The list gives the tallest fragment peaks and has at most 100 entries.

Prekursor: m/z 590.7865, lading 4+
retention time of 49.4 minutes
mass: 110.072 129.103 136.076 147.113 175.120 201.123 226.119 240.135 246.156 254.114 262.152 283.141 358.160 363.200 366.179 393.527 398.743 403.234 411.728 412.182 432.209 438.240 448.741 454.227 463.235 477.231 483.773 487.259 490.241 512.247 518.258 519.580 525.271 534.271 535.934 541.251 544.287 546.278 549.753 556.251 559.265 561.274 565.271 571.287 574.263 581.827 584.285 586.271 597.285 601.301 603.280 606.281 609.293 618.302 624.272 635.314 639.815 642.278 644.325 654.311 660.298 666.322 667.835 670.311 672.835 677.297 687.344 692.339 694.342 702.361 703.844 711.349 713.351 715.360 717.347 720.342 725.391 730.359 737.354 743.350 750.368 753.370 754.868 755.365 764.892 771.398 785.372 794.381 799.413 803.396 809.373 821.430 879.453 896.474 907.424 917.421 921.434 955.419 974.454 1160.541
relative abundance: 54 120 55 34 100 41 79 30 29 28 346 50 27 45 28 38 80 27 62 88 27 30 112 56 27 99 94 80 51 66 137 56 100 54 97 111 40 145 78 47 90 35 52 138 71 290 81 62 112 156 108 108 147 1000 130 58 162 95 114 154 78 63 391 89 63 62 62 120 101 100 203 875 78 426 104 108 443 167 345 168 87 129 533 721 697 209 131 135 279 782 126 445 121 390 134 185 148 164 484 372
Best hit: LPGAGEETPSSVGPQGHRPEDSR (confidence 0.99)
Formula: C97H154N32O37; Error: +0.7 ppm; Residues the ladder does not order: L1-P2, G3-E6, G16-R18, P19-D21
Peak identities: 175.120 -> y1; 262.152 -> y2; 603.280 -> y5; 477.231 -> y8 2+; 541.251 -> y9 2+; 393.527 -> y10 3+; 618.302 -> y11 2+; 667.835 -> y12 2+; 711.349 -> y13 2+; 754.868 -> y14 2+; 803.396 -> y15 2+; 535.934 -> y15 3+; 717.347 -> y21 3+; 525.271 -> b6; 654.311 -> b7; 755.365 -> b8; 879.453 -> b18 2+; 1160.541 -> y10-H2O; 609.293 -> y11-H2O 2+; 794.381 -> y15-H2O 2+; 974.454 -> y18-NH3 2+; 737.354 -> b8-H2O; 921.434 -> b10-H2O; 226.119 -> int. PQ; 283.141 -> int. GPQ; 412.182 -> int. PGAGE; 110.072 -> imm. H

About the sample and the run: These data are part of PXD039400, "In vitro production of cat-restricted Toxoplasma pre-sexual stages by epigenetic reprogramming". Species listed for the study: Homo sapiens and Toxoplasma gondii RH. Proteins were proteolysed with trypsin. The instrument used was Q Exactive HF.